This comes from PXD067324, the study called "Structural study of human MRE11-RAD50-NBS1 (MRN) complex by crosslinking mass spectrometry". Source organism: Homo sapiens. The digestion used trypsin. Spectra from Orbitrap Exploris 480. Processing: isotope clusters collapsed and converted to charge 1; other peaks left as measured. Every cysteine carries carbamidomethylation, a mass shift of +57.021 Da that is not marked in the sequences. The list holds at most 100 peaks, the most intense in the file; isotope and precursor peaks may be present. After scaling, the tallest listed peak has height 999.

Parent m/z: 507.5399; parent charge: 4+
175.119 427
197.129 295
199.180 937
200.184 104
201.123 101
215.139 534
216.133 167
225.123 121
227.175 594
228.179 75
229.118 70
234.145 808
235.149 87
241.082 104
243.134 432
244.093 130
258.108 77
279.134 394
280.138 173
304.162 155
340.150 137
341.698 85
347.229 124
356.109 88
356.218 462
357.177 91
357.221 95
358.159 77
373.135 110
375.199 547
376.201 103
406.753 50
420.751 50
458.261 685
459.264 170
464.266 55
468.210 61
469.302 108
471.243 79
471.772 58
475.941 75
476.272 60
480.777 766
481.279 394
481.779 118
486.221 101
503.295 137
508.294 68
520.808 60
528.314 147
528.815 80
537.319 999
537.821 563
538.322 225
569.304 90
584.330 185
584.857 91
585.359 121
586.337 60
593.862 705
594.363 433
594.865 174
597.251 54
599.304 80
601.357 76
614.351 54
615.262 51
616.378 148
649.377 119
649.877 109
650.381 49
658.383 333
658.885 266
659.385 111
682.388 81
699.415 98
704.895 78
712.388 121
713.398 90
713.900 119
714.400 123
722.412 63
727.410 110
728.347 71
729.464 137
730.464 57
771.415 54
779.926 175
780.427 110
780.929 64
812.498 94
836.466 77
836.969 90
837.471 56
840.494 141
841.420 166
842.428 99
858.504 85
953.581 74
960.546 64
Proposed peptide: ILELDQELIKAERELSK, very high
Mods: none; Molecular formula: C89H155N23O30; Cleavages seen: 10 of 16; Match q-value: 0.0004; Protein: DNA repair protein RAD50 (RAD50, Q92878); Position in protein: 474-490; Residues whose order the peaks leave open: K10-E14, S16-K17
Labelled peaks: a2 (199.180), a2 M+1 (200.184), internal LS (201.123), internal LE-CO (215.139), y2-H2O (216.133), internal LE-H2O (225.123), b2 (227.175), b2 M+1 (228.179), internal LD (229.118), y2 (234.145), y2 M+1 (235.149), internal LE (243.134), internal DQ (244.093), internal QE (258.108), internal ELD-H2O (340.150), y3 (347.229), b3 (356.218), internal LDQ (357.177), b3 M+1 (357.221), internal ELD (358.159), internal DQE (373.135), y4-H2O (458.261), y4-H2O M+1 (459.264), b4 (469.302), internal LELD (471.243), y8-H2O++ (471.772), y8++ (480.777), y8++ M+1 (481.279), y8++ M+2 (481.779), internal ELDQ (486.221), y9-H2O++ (528.314), y9-H2O++ M+1 (528.815), y9++ (537.319), y9++ M+1 (537.821), y9++ M+2 (538.322), b5 (584.330), y10-H2O++ (584.857), y10-H2O++ M+1 (585.359), y10++ (593.862), y10++ M+1 (594.363), y10++ M+2 (594.865), y11-H2O++ (649.377), y11-H2O++ M+1 (649.877), y11-H2O++ M+2 (650.381), y11++ (658.383), y11++ M+1 (658.885), y11++ M+2 (659.385), b6 (712.388), b6 M+1 (713.398), y12-NH3++ (713.900), y12-NH3++ M+1 (714.400), y12++ (722.412), y13-NH3++ (771.415), y13++ (779.926), y13++ M+1 (780.427), y13++ M+2 (780.929), y14++ (836.466), y14++ M+1 (836.969), y14++ M+2 (837.471), y8 (960.546)